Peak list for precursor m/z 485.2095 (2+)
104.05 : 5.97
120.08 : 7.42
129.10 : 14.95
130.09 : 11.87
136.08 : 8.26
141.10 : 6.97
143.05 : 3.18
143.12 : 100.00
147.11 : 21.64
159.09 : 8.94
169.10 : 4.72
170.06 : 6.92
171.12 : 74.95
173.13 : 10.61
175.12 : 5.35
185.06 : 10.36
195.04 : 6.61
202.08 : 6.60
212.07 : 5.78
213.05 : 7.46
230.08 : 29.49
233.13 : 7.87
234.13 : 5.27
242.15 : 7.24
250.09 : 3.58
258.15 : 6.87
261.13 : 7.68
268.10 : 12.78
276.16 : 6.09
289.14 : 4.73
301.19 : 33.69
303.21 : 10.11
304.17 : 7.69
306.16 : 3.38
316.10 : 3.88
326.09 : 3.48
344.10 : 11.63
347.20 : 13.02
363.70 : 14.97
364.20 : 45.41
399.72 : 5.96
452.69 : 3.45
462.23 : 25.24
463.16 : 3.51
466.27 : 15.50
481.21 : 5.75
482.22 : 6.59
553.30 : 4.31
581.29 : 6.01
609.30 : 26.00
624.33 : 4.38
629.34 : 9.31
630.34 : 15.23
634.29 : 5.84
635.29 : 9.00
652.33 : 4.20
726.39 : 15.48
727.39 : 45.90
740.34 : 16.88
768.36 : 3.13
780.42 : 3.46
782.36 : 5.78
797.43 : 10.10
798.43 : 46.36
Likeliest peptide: DNMFDAEK - 99%
PTMs: none
Calculated monoisotopic mass: 968.3909 Da
Precursor error: +13.9 ppm
Matched intensity: 25%
Backbone bonds with an ion: 6 of 7
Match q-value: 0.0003
Observed mass: 968.404 Da
Residues whose order the peaks leave open: D1-N2
Ions assigned:
mz,ion
147.11,y1
276.16,y2
347.20,y3
462.23,y4
609.30,y5
740.34,y6
230.08,b2
129.10,y1-H2O
130.09,y1-NH3
258.15,y2-H2O
212.07,b2-H2O
213.05,b2-NH3
344.10,b3-NH3
202.08,a2
104.05,imm(M)
120.08,imm(F)

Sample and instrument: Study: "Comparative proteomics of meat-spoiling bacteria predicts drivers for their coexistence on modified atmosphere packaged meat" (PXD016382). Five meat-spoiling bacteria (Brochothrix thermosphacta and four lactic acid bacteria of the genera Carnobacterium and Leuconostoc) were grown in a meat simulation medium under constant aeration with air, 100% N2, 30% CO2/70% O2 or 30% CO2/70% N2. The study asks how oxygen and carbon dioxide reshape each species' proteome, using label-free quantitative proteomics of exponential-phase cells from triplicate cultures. Sample details: material: bacterial cells; medium: meat simulation medium; time: exponential growth phase. Proteins were subjected to digestion with trypsin. Spectra were recorded on Q Exactive HF-X using HCD fragmentation.